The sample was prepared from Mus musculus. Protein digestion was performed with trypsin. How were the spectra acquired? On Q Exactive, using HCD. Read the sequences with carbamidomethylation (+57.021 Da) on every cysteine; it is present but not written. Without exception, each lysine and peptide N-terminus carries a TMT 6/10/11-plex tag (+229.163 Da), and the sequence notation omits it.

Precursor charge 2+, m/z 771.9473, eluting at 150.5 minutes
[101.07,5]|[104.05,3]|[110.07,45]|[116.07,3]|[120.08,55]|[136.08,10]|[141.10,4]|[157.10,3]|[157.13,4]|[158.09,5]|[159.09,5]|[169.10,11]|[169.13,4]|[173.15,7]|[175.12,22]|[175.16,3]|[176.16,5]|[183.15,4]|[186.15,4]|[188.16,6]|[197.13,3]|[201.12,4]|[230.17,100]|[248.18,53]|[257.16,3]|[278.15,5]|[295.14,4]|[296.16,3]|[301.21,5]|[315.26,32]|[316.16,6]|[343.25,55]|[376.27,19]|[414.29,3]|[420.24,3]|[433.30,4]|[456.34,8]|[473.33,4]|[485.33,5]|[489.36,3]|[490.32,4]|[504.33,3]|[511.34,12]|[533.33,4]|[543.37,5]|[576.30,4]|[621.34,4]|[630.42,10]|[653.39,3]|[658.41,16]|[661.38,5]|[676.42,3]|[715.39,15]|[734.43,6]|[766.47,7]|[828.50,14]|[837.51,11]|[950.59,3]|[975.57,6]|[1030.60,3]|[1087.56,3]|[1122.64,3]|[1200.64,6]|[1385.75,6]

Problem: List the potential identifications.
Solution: ILSLGDFFFVR (prob. 99%)

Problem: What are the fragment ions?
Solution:
cleaved tag	230.17
immonium F	120.08
b1	343.25
a1	315.26
y1	175.12
y5	715.39
b6	828.50
b2	456.34
y10	1200.64
b7	975.57
b3	543.37
y1-17	158.09
b8	1122.64
y2-17	257.16
y9	1087.56

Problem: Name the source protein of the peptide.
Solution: AT-rich interactive domain-containing protein 5B (Arid5b, Q8BM75), residues 35 to 45.

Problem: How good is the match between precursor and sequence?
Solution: The calculated m/z equals 771.9477; accordingly, the error equals -0.5 ppm.